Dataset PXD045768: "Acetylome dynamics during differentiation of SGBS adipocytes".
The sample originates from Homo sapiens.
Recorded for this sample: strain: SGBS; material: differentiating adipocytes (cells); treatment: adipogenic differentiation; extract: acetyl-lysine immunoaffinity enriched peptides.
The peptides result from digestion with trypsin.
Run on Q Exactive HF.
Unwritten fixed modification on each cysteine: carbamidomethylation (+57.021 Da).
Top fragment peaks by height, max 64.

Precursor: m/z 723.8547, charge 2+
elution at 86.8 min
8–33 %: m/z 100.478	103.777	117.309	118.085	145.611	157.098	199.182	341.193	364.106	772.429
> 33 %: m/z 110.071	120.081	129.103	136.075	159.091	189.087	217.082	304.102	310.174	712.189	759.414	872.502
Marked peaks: H immonium = 110.07 | F immonium = 120.08 | y1-H2O = 129.10 | W immonium = 159.09 | a2 = 189.09 | b2 = 217.08 | y3 = 341.19 | y7 = 759.41 | y8 = 872.50
Likeliest peptide: DTGDWIGTFLGHK (confidence 90%)
Formula: C66H95N17O20
Monoisotopic mass: 1445.6939 Da
Bond coverage: 4 of 12
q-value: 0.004
From protein: Serine-threonine kinase receptor-associated protein (STRAP, Q9Y3F4)
Location: 47-59
Protein's organism: Homo sapiens
Neutral mass: 1445.695 Da
Peptide ends: one end was not made by the enzyme
Residues whose order the peaks leave open: D1-T2, G3-W5, G7-L10, G11-K13